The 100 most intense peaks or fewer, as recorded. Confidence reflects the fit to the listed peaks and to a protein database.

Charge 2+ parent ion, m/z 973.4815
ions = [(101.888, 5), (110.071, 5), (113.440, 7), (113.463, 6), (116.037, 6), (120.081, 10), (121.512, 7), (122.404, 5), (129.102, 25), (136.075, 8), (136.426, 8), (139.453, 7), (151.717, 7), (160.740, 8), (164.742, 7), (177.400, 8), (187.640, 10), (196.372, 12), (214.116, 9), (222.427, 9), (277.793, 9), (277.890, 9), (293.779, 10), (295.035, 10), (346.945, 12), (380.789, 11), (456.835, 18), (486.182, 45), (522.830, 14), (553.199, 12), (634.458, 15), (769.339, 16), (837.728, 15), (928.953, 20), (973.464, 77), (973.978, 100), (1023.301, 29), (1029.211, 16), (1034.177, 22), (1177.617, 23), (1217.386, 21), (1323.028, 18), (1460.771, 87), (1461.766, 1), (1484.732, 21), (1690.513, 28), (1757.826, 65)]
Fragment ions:
| m/z | ion |
|---|---|
| 120.081 | imm(F) |
| 214.116 | a3 |
| 486.182 | b5 |
| 769.339 | b8 |
| 928.953 | b18 2+ |
| 1177.617 | y11 |
| 1460.771 | y14 |
| 1461.766 | y14 iso1 |
| 1484.732 | b14 |
| 1757.826 | b17 |
Proposed sequence: GPSEDPSVNFLKNVGESVA
How sure: 90%
Competing matches: none
Formula: C84H132N22O31 | Monoisotopic mass: 1944.9429 Da | Error: +2.9 ppm | Explained intensity: 33% | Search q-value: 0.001 | Protein: Sequestosome 1 (SQSTM1, A0A3Q1LVE4) | Organism: Bos taurus | Order taken from the database: G1-D5, P6-V8, N9-V14, G15-S17

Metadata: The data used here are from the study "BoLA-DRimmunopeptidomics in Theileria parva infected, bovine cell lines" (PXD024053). Organism(s): Bos taurus. Cell lysis, BoLA-I depletion then BoLA-DR immunoaffinity capture (ILA-21), acid elution, RP-HPLC fractionation with odd/even pooling; nanoLC-MS/MS on PepMap C18, HCD top20 on Orbitrap Fusion Lumos or Q Exactive HF-X. Note that the peptides were measured with no protease digestion.